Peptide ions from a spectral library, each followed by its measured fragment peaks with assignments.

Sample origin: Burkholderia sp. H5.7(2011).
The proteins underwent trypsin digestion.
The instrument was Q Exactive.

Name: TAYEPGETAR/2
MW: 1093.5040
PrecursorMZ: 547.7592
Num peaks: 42
84.082 2
86.097 2
101.071 5
110.072 6
129.102 2
136.076 61 imm(Y)
145.097 29 a2
147.113 2
173.075 3
173.092 24 b2
175.118 11 y1
207.111 2
208.498 8
251.087 11
265.118 14 internal YE-CO
274.187 11
279.083 2
293.113 13 internal YE
294.112 2
303.656 2
315.663 17 y6 2+
318.146 2 b3-H2O
336.155 13 b3
347.204 2 y3
429.201 3
446.746 2
472.249 5
518.264 2
526.264 6
533.265 8 y5
539.290 6
598.332 7
613.294 3 y6-NH3
630.320 100 y6
644.293 2
745.343 2
759.359 17 y7
773.413 3
778.319 2
816.382 7
854.442 2
922.427 26 y8
Confidence: very high, 99%

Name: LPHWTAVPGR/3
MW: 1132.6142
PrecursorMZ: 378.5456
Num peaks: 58
84.045 5
84.081 8
86.097 53 imm(L/I)
101.071 2
110.071 11 imm(H)
112.087 2 imm(R-NH3)
115.086 2
120.081 10
129.102 12
130.064 10
136.075 5
143.117 6
147.112 3
155.081 2 internal PG
158.092 5 y1-NH3
159.091 3 imm(W)
165.100 24 y3 2+
166.061 6
172.107 3
175.119 30 y1
183.149 2 a2
185.164 3
201.122 2
207.123 2 internal PH-CO
213.160 2
215.113 2 y2-NH3
232.139 12 y2
235.118 21 internal PH
246.178 2
296.149 3 internal HW-CO
303.678 7
311.182 3 y3-H2O
312.164 12 y3-NH3
318.169 2 b5 2+
324.143 7 internal HW
329.192 100 y3
339.689 2
348.201 5 b3
421.196 3 internal PHW
425.187 2
428.260 6 y4
442.274 5
451.269 2
462.244 6 y8 2+
478.214 2
496.226 3 internal HWTA
499.296 3 y5
502.269 2
504.233 3
575.270 7
593.284 9 internal PHWTA
600.338 7 y6
617.318 3 b5-H2O
660.365 2
678.368 7 a6
688.352 7 b6-H2O
706.366 15 b6
786.426 10 y7
Confidence: very high, 99%